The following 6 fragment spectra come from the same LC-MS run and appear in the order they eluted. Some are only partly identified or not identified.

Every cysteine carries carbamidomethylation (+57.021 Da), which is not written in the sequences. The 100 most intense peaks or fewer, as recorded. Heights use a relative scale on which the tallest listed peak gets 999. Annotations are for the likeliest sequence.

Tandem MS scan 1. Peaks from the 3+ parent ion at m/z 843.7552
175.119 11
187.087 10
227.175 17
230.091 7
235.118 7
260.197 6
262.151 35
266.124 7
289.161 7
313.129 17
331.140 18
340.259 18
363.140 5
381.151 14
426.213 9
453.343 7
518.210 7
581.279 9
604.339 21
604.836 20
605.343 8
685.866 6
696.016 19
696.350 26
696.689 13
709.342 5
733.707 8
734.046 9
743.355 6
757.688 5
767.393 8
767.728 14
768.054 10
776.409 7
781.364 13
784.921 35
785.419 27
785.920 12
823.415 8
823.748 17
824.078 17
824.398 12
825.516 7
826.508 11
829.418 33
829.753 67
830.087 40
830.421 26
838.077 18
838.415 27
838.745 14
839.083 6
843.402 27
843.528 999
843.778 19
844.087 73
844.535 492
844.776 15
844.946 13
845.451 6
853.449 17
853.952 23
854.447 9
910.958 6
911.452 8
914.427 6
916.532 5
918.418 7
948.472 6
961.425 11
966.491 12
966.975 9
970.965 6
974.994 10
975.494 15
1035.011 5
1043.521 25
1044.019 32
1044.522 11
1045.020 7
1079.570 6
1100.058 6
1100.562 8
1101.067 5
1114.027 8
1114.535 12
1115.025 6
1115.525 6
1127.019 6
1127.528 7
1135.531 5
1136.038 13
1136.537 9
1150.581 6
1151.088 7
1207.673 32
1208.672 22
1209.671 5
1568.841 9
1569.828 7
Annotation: y2 +IK = 260.197 | y8 = 916.532 | y11 +PGH = 1207.673 | y11^2 = 604.339 | y12^2 +Y = 685.866 | y14 +PT = 1568.841 | y14^2 = 784.921 | y15^2 +H = 853.449 | y16^2 +D = 910.958 | y17^2 +Q = 974.994 | y18^2 +H = 1043.521 | y18^3 = 696.016 | y19^2 +I = 1100.058 | y19^3 = 733.707 | y20^2 +T = 1150.581 | y20^3 = 767.393 | b1 +(+43.01)-W = 230.091 | b2 +T = 331.140 | b4 +IH = 581.279 | b5 +Q = 709.342 | b7 +DH = 961.425 | b19^2 = 1135.531 | y14-17^2 = 776.409 | y17-17^2 = 966.491 | y18-17^2 = 1035.011 | b2-18 = 313.129 | b3-18 = 426.213 | b19-17^2 = 1127.019 | precursor-17^3 = 838.077 | internal-GHA = 266.124 | internal-HQD = 381.151 | internal-HQDH = 518.210 | y11^2 isotope = 604.836 | y11^2 2nd isotope = 605.343 | y18^3 isotope = 696.350 | y18^3 2nd isotope = 696.689 | y19^3 isotope = 734.046 | y20^3 isotope = 767.728 | y14^2 isotope = 785.419 | y14^2 2nd isotope = 785.920 | precursor-17^3 isotope = 838.415 | precursor-17^3 2nd isotope = 838.745 | precursor-17^3 3rd isotope = 839.083 | y15^2 isotope = 853.952 | y15^2 2nd isotope = 854.447 | y16^2 isotope = 911.452 | y17^2 isotope = 975.494 | y18^2 isotope = 1044.019 | y18^2 2nd isotope = 1044.522 | y18^2 3rd isotope = 1045.020 | y19^2 isotope = 1100.562 | y19^2 2nd isotope = 1101.067 | b19-17^2 isotope = 1127.528 | b19^2 isotope = 1136.038 | b19^2 2nd isotope = 1136.537 | y20^2 isotope = 1151.088 | y11 isotope = 1208.672 | y11 2nd isotope = 1209.671
Possible identities:
* (+43.01)-WTIHQDHPTYPGHARPFANIK: very likely, 90%
Mods: carbamylation on the N-terminus; Calculated mass: 2528.2462 Da; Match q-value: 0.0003; Measured neutral mass: 2528.244 Da; Order not shown by the fragments: P8-T9, P11-H13, A14-N19, I20-K21

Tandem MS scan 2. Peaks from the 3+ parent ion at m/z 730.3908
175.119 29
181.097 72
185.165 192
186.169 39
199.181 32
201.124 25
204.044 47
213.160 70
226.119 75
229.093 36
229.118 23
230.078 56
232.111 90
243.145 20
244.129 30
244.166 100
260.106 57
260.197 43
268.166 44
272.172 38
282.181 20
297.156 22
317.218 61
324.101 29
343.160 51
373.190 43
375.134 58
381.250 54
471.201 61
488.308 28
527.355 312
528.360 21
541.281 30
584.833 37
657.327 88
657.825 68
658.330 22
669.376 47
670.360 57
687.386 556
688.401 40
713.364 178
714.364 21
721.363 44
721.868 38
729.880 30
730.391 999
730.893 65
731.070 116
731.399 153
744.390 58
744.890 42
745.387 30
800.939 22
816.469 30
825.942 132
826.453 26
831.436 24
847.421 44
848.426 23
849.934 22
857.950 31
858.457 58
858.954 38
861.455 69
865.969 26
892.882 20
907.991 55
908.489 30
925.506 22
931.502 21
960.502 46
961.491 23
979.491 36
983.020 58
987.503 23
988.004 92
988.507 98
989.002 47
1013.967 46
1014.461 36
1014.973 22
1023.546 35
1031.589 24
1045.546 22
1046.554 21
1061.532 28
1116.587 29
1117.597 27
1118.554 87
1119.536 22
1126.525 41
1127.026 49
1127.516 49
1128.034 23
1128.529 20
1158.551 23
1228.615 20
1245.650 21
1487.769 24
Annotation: y2 +IK = 260.197 | y4 +EV = 488.308 | y7 +QTV = 816.469 | y8 +D = 931.502 | y9 +N = 1045.546 | y10 +A = 1116.587 | y15^2 = 857.950 | y17^2 +CV = 987.503 | b2 +IV = 213.160 | b3 +C = 373.190 | b15^2 = 849.934 | a2 = 185.165 | a2 isotope = 186.169 | y15^2 isotope = 858.457 | y15^2 2nd isotope = 858.954 | y17^2 isotope = 988.004 | y17^2 2nd isotope = 988.507 | y17^2 3rd isotope = 989.002 | y9 isotope = 1046.554 | y10 isotope = 1117.597
Possible identities:
* IVCVDINKQANDQTVEVIK with an M+3 precursor: toss-up, 55%
* IVCVDIN(+0.98)KQANDQTVEVIK with an M+2 precursor: long shot, 20%
* IVCVDINKQ(+0.98)ANDQTVEVIK with an M+2 precursor: long shot, 10%
Taxon: Nematostella vectensis; Measured neutral mass: 2188.151 Da (M+3 peak)

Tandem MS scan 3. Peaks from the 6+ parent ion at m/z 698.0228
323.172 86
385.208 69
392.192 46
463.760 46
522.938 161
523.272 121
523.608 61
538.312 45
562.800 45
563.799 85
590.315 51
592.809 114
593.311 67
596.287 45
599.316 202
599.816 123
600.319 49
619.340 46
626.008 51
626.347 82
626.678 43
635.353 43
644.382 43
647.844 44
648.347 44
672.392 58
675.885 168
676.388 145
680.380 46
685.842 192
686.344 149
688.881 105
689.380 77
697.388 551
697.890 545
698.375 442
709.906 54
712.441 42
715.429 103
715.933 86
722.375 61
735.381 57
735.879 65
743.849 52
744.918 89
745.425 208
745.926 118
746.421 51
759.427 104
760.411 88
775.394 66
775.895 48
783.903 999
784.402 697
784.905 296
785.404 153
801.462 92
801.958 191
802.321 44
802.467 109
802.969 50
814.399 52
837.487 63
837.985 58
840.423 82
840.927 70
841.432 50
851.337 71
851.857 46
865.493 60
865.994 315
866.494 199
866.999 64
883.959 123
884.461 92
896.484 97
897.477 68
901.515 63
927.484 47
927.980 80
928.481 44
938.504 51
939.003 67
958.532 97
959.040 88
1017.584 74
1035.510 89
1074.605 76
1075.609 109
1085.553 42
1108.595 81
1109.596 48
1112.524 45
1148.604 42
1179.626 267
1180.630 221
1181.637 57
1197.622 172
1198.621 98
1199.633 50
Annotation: y10^2 = 592.809 | y12^2 +AD = 685.842 | y13^2 +V = 735.381 | y14^2 +P = 783.903 | y14^3 = 522.938 | y16^2 +SI = 883.959 | y17^2 +S = 927.484 | y20^2 +TNT = 1085.553 | b8^2 = 463.760 | b10^2 +EA = 563.799 | b11 +A = 1197.622 | b11^2 = 599.316 | b12^2 +P = 647.844 | b14^2 +PQ = 760.411 | b15^2 +C = 840.423 | y14-17^2 = 775.394 | b6-18 = 680.380 | b10-18 = 1108.595 | b11-18 = 1179.626 | b11-18^2 = 590.315 | internal-PPQ = 323.172 | internal-SSIP = 385.208 | internal-PPQCI = 596.287 | y14^3 isotope = 523.272 | y14^3 2nd isotope = 523.608 | y10^2 isotope = 593.311 | b11^2 isotope = 599.816 | b11^2 2nd isotope = 600.319 | b12^2 isotope = 648.347 | y12^2 isotope = 686.344 | y13^2 isotope = 735.879 | y14-17^2 isotope = 775.895 | y14^2 isotope = 784.402 | y14^2 2nd isotope = 784.905 | y14^2 3rd isotope = 785.404 | b15^2 isotope = 840.927 | b15^2 2nd isotope = 841.432 | y16^2 isotope = 884.461 | y17^2 isotope = 927.980 | y17^2 2nd isotope = 928.481 | b10-18 isotope = 1109.596 | b11-18 isotope = 1180.630 | b11-18 2nd isotope = 1181.637 | b11 isotope = 1198.621 | b11 2nd isotope = 1199.633
Possible identities:
* HKLFTALDEAAPPQCIFATNTSSIPVADISSVTNRHDR with an M+3 precursor: very likely, 90%
Mods: only the fixed ones; Calculated mass: 4179.0807 Da; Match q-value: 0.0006; Taxon: Nematostella vectensis; Measured neutral mass: 4182.093 Da (M+3 peak); Order not shown by the fragments: H1-D8, E9-A10, P13-Q14, I16-A18, T19-T21, S23-I24, A27-D28, I29-R38

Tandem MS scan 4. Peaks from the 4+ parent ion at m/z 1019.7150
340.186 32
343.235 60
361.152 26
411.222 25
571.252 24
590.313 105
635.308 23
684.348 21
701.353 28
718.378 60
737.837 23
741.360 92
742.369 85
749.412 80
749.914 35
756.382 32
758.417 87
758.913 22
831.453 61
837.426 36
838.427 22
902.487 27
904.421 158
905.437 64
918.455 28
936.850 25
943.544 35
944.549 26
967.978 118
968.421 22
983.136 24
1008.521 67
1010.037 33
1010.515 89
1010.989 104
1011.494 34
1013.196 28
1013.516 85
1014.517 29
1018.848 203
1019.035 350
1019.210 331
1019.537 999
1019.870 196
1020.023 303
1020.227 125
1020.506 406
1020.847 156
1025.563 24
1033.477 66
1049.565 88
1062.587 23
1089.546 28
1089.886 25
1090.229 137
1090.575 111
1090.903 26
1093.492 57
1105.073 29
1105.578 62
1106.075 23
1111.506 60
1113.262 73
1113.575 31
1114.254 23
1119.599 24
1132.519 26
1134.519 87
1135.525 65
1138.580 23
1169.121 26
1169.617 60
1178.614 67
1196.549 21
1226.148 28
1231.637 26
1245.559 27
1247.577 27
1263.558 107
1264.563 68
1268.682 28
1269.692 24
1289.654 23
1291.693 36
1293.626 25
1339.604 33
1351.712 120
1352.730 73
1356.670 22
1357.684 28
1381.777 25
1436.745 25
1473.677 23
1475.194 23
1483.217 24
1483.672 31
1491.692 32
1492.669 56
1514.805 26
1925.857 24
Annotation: y3 +TYK = 411.222 | y4 +C = 571.252 | y5 +L = 684.348 | y6 +G = 741.360 | y7 +Y = 904.421 | y8 +E = 1033.477 | y9 +T = 1134.519 | y10 +E = 1263.558 | y12 +PL = 1473.677 | b10 = 1111.506 | b14 = 1483.672 | y10-18 = 1245.559 | b10-18 = 1093.492 | b18-18 = 1925.857 | internal-PLE = 340.186 | internal-PTSSVY = 635.308 | y6 isotope = 742.369 | y9 isotope = 1135.525 | y10 isotope = 1264.563
Possible identities:
* YTDMTSLEAVPTSSVYPTKDEDGNPLETEYGLCTYK with an M+1 precursor: very likely, 85%
Mods: only the fixed ones; Calculated mass: 4073.8286 Da; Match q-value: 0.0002; Taxon: Nematostella vectensis; Measured neutral mass: 4074.831 Da (M+1 peak); Order not shown by the fragments: Y1-V10, P11-S14, V15-N24, P25-L26, T34-K36

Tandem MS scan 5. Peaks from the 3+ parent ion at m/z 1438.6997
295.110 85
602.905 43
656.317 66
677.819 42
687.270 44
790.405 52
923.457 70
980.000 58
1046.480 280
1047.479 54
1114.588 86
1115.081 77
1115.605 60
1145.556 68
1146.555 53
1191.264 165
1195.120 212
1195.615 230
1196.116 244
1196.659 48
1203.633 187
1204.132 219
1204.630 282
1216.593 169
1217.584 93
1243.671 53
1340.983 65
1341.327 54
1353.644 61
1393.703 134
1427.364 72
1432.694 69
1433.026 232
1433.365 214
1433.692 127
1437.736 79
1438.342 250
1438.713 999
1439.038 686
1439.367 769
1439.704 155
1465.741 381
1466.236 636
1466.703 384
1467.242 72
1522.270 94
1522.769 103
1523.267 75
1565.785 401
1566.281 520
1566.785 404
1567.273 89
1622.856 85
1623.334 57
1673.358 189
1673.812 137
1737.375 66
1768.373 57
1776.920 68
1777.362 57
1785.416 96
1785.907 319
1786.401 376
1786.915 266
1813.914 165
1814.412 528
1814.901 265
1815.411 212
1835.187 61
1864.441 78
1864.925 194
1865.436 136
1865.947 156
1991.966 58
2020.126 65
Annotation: y5 = 656.317 | y8 +GFW = 1046.480 | y9 +V = 1145.556 | y10 +A = 1216.593 | y11 +H = 1353.644 | y12 +L = 1466.703 | y13^2 +L = 790.405 | y15^2 +HE = 923.457 | y16^2 +L = 980.000 | y19^2 +GVI = 1114.588 | y24^2 = 1393.703 | y26^2 +GS = 1465.741 | y27^2 +L = 1522.270 | y28^2 +S = 1565.785 | y32^2 = 1785.416 | y33^2 +G = 1813.914 | y34^2 +T = 1864.441 | b2 +MY = 295.110 | b5 +YQT = 687.270 | y32-17^2 = 1776.920 | precursor-17^3 = 1432.694 | y8 isotope = 1047.479 | y19^2 isotope = 1115.081 | y9 isotope = 1146.555 | precursor-17^3 isotope = 1433.026 | precursor-17^3 2nd isotope = 1433.365 | precursor-17^3 3rd isotope = 1433.692 | y26^2 isotope = 1466.236 | y27^2 isotope = 1522.769 | y27^2 2nd isotope = 1523.267 | y28^2 isotope = 1566.281 | y28^2 2nd isotope = 1566.785 | y32^2 isotope = 1785.907 | y32^2 2nd isotope = 1786.401 | y32^2 3rd isotope = 1786.915 | y33^2 isotope = 1814.412 | y33^2 2nd isotope = 1814.901 | y33^2 3rd isotope = 1815.411
Possible identities:
* MYYQTGPQTLSLGSGCNQVGVILHELLHAVGFWHEQSR with an M+1 precursor: toss-up, 50%
* MYYQTGPQ(+0.98)TLSLGSGCNQVGVILHELLHAVGFWHEQSR: long shot, 25%
* MYYQ(+0.98)TGPQTLSLGSGCNQVGVILHELLHAVGFWHEQSR: long shot, 10%
Taxon: Nematostella vectensis; Measured neutral mass: 4313.077 Da (M+1 peak)

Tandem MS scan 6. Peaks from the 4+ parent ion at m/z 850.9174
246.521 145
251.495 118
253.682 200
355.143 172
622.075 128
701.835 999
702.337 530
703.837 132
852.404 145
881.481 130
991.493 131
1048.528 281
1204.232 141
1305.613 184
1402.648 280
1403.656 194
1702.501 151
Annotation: y9 = 1048.528 | y11 +PC = 1305.613 | y12 +P = 1402.648 | y12^2 = 701.835 | internal-PPC = 355.143 | y12^2 isotope = 702.337 | y12 isotope = 1403.656
Possible identities:
* FLPQDAITVASMYAPIMFPPCPVMVFNADR with an M+2 precursor: toss-up, 60%
Measured neutral mass: 3399.640 Da (M+2 peak)

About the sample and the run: The specimen is from Nematostella vectensis. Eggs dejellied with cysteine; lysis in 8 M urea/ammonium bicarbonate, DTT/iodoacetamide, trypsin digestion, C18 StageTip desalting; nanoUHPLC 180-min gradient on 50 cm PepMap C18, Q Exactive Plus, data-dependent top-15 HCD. For digestion, trypsin was used. Ion dissociation was performed by HCD.